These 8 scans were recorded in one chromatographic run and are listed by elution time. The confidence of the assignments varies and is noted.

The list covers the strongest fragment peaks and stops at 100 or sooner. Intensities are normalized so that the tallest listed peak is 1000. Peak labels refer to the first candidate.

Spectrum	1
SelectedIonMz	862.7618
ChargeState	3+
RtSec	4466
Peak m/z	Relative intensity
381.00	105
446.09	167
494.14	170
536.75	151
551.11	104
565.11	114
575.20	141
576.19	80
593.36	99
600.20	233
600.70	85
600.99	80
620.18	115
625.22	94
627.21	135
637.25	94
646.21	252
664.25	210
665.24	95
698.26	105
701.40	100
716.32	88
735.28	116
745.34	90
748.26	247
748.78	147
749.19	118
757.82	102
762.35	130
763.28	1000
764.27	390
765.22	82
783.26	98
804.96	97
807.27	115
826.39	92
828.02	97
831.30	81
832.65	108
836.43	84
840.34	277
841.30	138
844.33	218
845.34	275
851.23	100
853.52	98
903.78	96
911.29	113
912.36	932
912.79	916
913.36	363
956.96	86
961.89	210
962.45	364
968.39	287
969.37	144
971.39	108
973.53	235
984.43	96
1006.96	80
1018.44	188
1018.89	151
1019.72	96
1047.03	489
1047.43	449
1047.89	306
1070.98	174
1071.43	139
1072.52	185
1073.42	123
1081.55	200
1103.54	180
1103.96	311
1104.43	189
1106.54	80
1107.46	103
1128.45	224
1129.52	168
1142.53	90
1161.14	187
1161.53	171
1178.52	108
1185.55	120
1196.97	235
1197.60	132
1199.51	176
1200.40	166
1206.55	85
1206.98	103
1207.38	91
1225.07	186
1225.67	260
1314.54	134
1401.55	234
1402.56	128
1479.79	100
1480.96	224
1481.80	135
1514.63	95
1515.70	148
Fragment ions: y4+ = 446.09, y5+ = 575.20, y6+ = 646.21, y7+ = 783.26, y8+ = 840.34, y9+ = 911.29, y10+ = 968.39, y11+ = 1128.45, y12+ = 1199.51, y13+ = 1314.54, y14+ = 1401.55, y14++ = 701.40, y15+ = 1514.63, y15++ = 757.82, y16++ = 807.27, y18++ = 912.36, y19++ = 962.45, y20++ = 1018.44, y21++ = 1047.03, y22++ = 1103.96, y23++ = 1161.14, y25++ = 1225.07, b4+ = 381.00, b5+ = 494.14, b6+ = 551.11, b7+ = 664.25, b8+ = 763.28, b10+ = 973.53, b11+ = 1072.52, b11++ = 536.75, b12+ = 1185.55, b12++ = 593.36, b20++ = 971.39, b21++ = 1006.96, b22++ = 1070.98, b23++ = 1106.54, b24++ = 1142.53, b25++ = 1206.98, b8-H2O+ = 745.34, b7+ M+1 = 665.24, b8+ M+1 = 764.27, y8+ M+1 = 841.30, y10+ M+1 = 969.37, b11+ M+1 = 1073.42, y11+ M+1 = 1129.52, y12+ M+1 = 1200.40, y14+ M+1 = 1402.56
Matches:
  HGADLGLVPLVISDAC(+57.02)GAGHAEAAER [0.99]

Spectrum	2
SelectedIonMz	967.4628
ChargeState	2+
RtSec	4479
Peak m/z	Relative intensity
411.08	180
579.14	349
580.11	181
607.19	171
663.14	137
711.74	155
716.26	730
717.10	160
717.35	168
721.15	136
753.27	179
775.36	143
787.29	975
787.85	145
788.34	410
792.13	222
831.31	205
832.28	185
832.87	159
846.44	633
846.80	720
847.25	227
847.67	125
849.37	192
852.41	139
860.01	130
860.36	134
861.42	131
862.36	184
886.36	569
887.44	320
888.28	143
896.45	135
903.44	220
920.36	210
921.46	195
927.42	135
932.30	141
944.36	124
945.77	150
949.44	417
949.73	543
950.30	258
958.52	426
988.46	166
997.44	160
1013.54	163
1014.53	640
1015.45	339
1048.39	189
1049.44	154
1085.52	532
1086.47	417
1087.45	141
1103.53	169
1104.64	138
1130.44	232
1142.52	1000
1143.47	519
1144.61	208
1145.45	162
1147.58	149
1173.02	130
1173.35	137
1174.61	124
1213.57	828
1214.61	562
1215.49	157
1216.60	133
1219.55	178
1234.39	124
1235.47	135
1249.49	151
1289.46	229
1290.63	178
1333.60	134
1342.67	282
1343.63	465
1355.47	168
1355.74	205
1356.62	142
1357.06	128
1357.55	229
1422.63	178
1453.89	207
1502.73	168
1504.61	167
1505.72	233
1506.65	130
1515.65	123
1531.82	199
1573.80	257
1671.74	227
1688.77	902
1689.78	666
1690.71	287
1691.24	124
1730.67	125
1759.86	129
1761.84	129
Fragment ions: y5+ = 579.14, y6+ = 716.26, y7+ = 787.29, y8+ = 886.36, y9+ = 1014.53, y10+ = 1085.52, y11+ = 1142.52, y12+ = 1213.57, y13+ = 1342.67, y14+ = 1505.72, y15++ = 846.80, b5+ = 721.15, b7+ = 849.37, b8+ = 920.36, b9+ = 1048.39, b10+ = 1147.58, b12+ = 1355.74, b13+ = 1502.73, b14+ = 1573.80, b15+ = 1688.77, b16+ = 1759.86, y9-NH3+ = 997.44, b3-H2O+ = 411.08, b7-H2O+ = 831.31, b10-NH3+ = 1130.44, b15-NH3+ = 1671.74, precursor-H2O++ = 958.52, y6+ M+1 = 717.10, y8+ M+1 = 887.44, y9+ M+1 = 1015.45, b9+ M+1 = 1049.44, y10+ M+1 = 1086.47, y11+ M+1 = 1143.47, y12+ M+1 = 1214.61, b12+ M+1 = 1356.62, y14+ M+1 = 1506.65, b15+ M+1 = 1689.78
Matches:
  EIWYEAGAQVAHFADAR [0.65]
  ELWYEAGAQVAHFADAR [0.30]
The sequence fits with Ile and with Leu.

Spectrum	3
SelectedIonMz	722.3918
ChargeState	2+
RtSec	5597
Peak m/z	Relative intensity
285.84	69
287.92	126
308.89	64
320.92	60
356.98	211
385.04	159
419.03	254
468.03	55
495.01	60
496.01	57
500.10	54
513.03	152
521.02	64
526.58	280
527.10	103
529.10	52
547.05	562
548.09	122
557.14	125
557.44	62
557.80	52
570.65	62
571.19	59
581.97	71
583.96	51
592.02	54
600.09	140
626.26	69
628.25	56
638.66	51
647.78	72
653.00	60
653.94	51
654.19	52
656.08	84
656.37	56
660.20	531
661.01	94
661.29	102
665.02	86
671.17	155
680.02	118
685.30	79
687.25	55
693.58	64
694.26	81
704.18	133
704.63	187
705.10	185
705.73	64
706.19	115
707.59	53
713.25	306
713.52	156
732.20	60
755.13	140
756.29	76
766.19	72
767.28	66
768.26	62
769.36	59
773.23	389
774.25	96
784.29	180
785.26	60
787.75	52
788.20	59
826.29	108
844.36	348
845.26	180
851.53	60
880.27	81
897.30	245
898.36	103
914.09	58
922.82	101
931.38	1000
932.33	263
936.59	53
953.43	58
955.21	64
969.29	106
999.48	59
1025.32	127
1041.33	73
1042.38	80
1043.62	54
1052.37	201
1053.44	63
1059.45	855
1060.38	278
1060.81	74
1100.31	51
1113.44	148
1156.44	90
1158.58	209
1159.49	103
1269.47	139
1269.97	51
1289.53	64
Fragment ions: y2+ = 287.92, y3+ = 419.03, y4+ = 547.05, y5+ = 660.20, y6+ = 773.23, y7+ = 844.36, y8+ = 931.38, y9+ = 1059.45, y10+ = 1158.58, y11+ = 1289.53, b4+ = 385.04, b5+ = 513.03, b6+ = 600.09, b7+ = 671.17, b8+ = 784.29, b9+ = 897.30, b10+ = 1025.32, b11+ = 1156.44, b12+ = 1269.47, y4-H2O+ = 529.10, y7-H2O+ = 826.29, y9-NH3+ = 1042.38, b5-H2O+ = 495.01, b8-H2O+ = 766.19, b9-NH3+ = 880.27, a4+ = 356.98, precursor-H2O++ = 713.25, y4+ M+1 = 548.09, y5+ M+1 = 661.01, y6+ M+1 = 774.25, b8+ M+1 = 785.26, y7+ M+1 = 845.26, b9+ M+1 = 898.36, y8+ M+1 = 932.33, y9+ M+1 = 1060.38, y10+ M+1 = 1159.49
Matches:
  GPMVQSALLQMLR [0.99]

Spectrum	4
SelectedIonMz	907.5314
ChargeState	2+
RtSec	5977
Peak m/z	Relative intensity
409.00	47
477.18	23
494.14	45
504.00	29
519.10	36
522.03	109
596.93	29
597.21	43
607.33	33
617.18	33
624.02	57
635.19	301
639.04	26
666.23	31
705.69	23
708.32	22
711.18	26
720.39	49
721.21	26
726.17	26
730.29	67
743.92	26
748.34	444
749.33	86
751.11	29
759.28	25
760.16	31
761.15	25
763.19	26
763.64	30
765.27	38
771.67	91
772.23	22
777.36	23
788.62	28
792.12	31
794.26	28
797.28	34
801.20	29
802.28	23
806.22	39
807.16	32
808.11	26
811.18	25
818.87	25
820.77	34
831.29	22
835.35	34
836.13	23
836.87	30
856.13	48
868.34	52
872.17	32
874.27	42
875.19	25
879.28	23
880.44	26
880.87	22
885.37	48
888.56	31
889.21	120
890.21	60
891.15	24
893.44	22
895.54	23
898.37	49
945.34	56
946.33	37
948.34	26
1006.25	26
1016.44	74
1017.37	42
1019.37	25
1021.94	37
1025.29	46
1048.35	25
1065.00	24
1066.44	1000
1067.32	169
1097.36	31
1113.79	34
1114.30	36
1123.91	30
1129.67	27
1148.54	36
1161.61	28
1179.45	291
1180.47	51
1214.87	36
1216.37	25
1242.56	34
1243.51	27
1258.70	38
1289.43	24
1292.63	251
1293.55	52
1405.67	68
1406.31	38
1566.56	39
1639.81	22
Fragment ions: y5+ = 519.10, y6+ = 666.23, y7+ = 765.27, y10+ = 1066.44, y11+ = 1179.45, y12+ = 1292.63, y13+ = 1405.67, y14++ = 771.67, b4+ = 409.00, b5+ = 522.03, b6+ = 635.19, b7+ = 748.34, b11+ = 1148.54, b6-H2O+ = 617.18, b7-H2O+ = 730.29, a5+ = 494.14, a7+ = 720.39, a16+ = 1639.81, b7+ M+1 = 749.33, y10+ M+1 = 1067.32, y11+ M+1 = 1180.47, y12+ M+1 = 1293.55
Matches:
  ISAHLLIPGFVFTGLTK [0.99]

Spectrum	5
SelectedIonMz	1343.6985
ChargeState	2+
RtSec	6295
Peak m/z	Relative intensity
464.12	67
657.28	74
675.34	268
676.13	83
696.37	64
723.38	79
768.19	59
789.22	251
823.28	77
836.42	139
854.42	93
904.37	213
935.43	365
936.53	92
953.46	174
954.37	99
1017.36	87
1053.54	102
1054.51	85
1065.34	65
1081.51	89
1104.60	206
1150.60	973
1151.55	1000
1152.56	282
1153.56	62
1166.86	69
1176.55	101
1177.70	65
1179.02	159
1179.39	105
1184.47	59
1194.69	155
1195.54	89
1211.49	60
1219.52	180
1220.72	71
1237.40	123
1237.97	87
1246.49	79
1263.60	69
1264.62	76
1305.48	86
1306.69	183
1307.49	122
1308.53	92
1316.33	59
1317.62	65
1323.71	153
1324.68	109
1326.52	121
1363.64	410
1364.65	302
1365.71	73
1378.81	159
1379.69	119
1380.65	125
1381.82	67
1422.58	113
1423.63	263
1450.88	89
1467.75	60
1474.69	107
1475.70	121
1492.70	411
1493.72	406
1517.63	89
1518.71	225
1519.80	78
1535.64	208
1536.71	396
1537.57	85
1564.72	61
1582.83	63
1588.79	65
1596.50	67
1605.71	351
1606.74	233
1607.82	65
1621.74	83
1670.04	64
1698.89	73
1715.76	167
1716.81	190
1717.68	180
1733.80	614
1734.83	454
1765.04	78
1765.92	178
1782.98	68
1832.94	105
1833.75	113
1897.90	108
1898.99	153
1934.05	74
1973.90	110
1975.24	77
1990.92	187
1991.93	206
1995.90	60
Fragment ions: y4+ = 464.12, y6+ = 675.34, y8+ = 904.37, y9+ = 1017.36, y10+ = 1104.60, y11+ = 1219.52, y13+ = 1363.64, y14+ = 1492.70, y15+ = 1605.71, y16+ = 1733.80, y17+ = 1832.94, y18+ = 1934.05, y19+ = 1990.92, b7+ = 696.37, b9+ = 854.42, b10+ = 953.46, b11+ = 1081.51, b12+ = 1194.69, b13+ = 1323.71, b14+ = 1380.65, b15+ = 1467.75, b16+ = 1582.83, b18+ = 1782.98, b19+ = 1897.90, y6-H2O+ = 657.28, y15-NH3+ = 1588.79, y16-H2O+ = 1715.76, y19-NH3+ = 1973.90, b9-H2O+ = 836.42, b10-H2O+ = 935.43, b16-H2O+ = 1564.72, b18-H2O+ = 1765.04, b18-NH3+ = 1765.92, a11+ = 1053.54, b13-NH3+ or y12+ = 1306.69, b10-H2O+ M+1 = 936.53, b10+ M+1 = 954.37, b12+ M+1 = 1195.54, b13+ M+1 = 1324.68, y13+ M+1 = 1364.65, b14+ M+1 = 1381.82, y14+ M+1 = 1493.72, y15+ M+1 = 1606.74, y16+ M+1 = 1734.83, y17+ M+1 = 1833.75, b19+ M+1 = 1898.99, y19+ M+1 = 1991.93
Matches:
  VIAALDLGTVQLEGSDSLDNPNAVFK [0.99]

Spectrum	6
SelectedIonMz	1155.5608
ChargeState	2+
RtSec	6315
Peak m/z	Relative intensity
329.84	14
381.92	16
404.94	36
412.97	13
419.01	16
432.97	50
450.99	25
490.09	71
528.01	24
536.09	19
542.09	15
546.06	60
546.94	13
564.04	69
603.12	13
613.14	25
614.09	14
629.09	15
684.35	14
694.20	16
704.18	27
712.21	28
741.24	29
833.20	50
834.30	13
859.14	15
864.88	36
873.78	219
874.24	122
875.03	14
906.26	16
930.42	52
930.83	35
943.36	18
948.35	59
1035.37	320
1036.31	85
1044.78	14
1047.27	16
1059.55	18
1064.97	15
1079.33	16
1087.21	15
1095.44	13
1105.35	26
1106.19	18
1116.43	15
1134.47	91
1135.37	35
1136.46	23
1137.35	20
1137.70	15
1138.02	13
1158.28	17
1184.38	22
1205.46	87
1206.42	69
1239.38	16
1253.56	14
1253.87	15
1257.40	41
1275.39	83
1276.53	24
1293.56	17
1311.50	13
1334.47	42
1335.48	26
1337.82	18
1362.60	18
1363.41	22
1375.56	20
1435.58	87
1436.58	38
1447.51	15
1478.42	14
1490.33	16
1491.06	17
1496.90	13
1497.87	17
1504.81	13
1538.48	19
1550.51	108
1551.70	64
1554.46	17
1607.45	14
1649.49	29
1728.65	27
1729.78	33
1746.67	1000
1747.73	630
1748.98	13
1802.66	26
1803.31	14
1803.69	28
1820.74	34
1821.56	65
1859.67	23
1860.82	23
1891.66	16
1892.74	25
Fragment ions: y4+ = 490.09, y6+ = 704.18, y7+ = 833.20, y8+ = 948.35, y9+ = 1035.37, y10+ = 1134.47, y11+ = 1205.46, y13+ = 1435.58, y14+ = 1550.51, y15+ = 1649.49, y16+ = 1746.67, y16++ = 873.78, y17+ = 1859.67, b4+ = 450.99, b5+ = 564.04, b10+ = 1105.35, b12+ = 1275.39, b17+ = 1820.74, y16-H2O+ = 1728.65, y16-NH3+ = 1729.78, y16-H2O++ = 864.88, b4-H2O+ = 432.97, b5-H2O+ = 546.06, b12-H2O+ = 1257.40, b17-H2O+ = 1802.66, b5-H2O+ M+1 = 546.94, y7+ M+1 = 834.30, y9+ M+1 = 1036.31, b10+ M+1 = 1106.19, y10+ M+1 = 1135.37, y11+ M+1 = 1206.42, b12+ M+1 = 1276.53, y13+ M+1 = 1436.58, y14+ M+1 = 1551.70, y16+ M+1 = 1747.73, y17+ M+1 = 1860.82
Matches:
  SESFIPVDTEAVSDETIALMR [0.99]

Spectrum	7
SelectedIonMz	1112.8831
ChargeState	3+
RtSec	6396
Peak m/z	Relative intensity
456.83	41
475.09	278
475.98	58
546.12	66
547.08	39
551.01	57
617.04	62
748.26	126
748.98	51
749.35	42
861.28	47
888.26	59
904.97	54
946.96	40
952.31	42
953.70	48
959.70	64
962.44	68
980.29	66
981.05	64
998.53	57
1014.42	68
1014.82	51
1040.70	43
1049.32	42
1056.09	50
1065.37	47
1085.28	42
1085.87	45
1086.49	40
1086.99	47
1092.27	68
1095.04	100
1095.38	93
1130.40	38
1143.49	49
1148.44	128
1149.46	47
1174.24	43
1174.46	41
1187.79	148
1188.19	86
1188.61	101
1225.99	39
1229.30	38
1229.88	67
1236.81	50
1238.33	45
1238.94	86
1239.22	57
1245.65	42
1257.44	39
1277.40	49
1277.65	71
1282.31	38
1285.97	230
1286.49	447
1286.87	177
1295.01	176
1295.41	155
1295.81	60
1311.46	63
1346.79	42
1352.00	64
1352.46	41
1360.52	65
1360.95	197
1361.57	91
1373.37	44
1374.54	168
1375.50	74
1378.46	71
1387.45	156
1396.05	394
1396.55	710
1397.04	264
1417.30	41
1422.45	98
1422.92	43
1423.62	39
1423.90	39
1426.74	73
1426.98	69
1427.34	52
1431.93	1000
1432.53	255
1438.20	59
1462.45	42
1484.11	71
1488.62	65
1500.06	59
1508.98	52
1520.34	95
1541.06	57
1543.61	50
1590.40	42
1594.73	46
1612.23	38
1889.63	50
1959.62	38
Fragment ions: y5+ = 475.09, y6+ = 546.12, y8+ = 748.26, y9+ = 861.28, y10+ = 962.44, y11+ = 1148.44, b12+ = 1174.46, b14+ = 1374.54, b22++ = 1095.04, b23++ = 1187.79, b24++ = 1238.94, b25++ = 1295.01, b26++ = 1360.95, b27++ = 1396.55, b28++ = 1431.93, b25-H2O++ = 1286.49, b28-H2O++ = 1422.45, y5+ M+1 = 475.98, y11+ M+1 = 1149.46, b14+ M+1 = 1375.50
Matches:
  VPSAVDNVGTYASLSGQELATQWTIMAAPGSSK [0.90]

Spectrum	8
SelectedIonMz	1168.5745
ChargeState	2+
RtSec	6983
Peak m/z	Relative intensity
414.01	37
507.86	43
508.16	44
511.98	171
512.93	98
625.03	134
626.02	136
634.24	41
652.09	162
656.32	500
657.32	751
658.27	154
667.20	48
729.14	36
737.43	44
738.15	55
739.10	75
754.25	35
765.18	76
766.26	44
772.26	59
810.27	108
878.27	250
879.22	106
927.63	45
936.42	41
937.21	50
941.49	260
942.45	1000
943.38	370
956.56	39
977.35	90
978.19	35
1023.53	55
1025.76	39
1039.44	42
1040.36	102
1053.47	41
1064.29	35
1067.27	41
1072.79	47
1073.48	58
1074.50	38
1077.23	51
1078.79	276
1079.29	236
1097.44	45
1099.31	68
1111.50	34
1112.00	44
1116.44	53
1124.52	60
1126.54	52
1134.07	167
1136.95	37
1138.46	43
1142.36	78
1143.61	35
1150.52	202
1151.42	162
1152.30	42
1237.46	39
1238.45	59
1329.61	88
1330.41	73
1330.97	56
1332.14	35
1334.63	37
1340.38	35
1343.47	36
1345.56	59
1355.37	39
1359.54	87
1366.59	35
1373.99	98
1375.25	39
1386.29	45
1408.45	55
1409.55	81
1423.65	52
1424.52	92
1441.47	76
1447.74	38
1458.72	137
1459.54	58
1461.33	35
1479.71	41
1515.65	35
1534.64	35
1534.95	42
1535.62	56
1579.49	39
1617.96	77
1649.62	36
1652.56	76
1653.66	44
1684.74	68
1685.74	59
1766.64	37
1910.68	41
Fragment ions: y5+ = 508.16, y7+ = 652.09, y8+ = 765.18, y9+ = 878.27, y10+ = 977.35, y12+ = 1237.46, y13+ = 1366.59, y14+ = 1423.65, y16+ = 1652.56, b10+ = 1099.31, b12+ = 1359.54, b13+ = 1458.72, b15+ = 1684.74, y11-NH3+ = 1073.48, b6-NH3+ = 667.20, b13-NH3+ = 1441.47, a6+ = 656.32, a9+ = 942.45, y8+ M+1 = 766.26, y9+ M+1 = 879.22, y10+ M+1 = 978.19, y11-NH3+ M+1 = 1074.50, b13+ M+1 = 1459.54, y16+ M+1 = 1653.66, b15+ M+1 = 1685.74
Matches:
  DLNLDINDGEFLVLLGSSGC(+57.02)GK [0.90]

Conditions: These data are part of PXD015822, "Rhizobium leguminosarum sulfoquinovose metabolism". Organism(s): Rhizobium cf. leguminosarum. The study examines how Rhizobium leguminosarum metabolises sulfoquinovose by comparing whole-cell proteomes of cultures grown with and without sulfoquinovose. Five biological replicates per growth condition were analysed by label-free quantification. The sample: material: whole cell lysate; treatment: sulfoquinovose. enzyme=trypsin. Spectra were recorded on LTQ Orbitrap Elite using CID fragmentation. Expect fragment mass errors of up to 0.5 m/z.